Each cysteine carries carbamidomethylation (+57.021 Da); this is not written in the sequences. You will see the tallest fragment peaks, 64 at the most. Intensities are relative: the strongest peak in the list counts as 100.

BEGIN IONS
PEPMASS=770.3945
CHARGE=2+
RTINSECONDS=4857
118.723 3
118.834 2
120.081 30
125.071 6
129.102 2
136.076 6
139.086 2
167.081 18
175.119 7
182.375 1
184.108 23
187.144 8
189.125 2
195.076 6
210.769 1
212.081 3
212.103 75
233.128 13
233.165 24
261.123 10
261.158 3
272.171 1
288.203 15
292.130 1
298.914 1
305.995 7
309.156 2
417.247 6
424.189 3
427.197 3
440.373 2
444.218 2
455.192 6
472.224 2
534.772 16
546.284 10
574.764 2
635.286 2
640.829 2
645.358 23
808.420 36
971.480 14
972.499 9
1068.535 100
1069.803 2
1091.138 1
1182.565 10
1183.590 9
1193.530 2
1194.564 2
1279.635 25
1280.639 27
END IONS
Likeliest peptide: FLPNPYYVEELR
Estimated confidence: confident
Calculated mass: 1538.7769 Da
Precursor error: -1.6 ppm
Bonds covered: 10 of 11
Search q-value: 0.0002
Precursor neutral mass: 1538.774 Da
Fragment annotation: 120.081 [imm(F)], 136.076 [imm(Y)], 175.119 [y1], 184.108 [internal PN-CO], 212.103 [internal PN], 233.128 [internal PY-CO], 233.165 [a2], 261.123 [internal PY], 261.158 [b2], 288.203 [y2], 309.156 [internal PNP], 417.247 [y3], 424.189 [internal PYY], 534.772 [y8 2+], 546.284 [y4], 635.286 [internal PNPYY], 645.358 [y5], 808.420 [y6], 971.480 [y7], 1068.535 [y8], 1182.565 [y9], 1279.635 [y10], 1280.639 [y10 13C]

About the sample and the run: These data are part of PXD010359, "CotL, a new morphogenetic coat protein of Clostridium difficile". Sample from Clostridioides difficile 630. Conditions of this sample: strain: 630; material: spores; extract: total spore proteins, urea 8 M. Cleavage enzyme: trypsin. Which instrument and fragmentation? Q Exactive HF and HCD.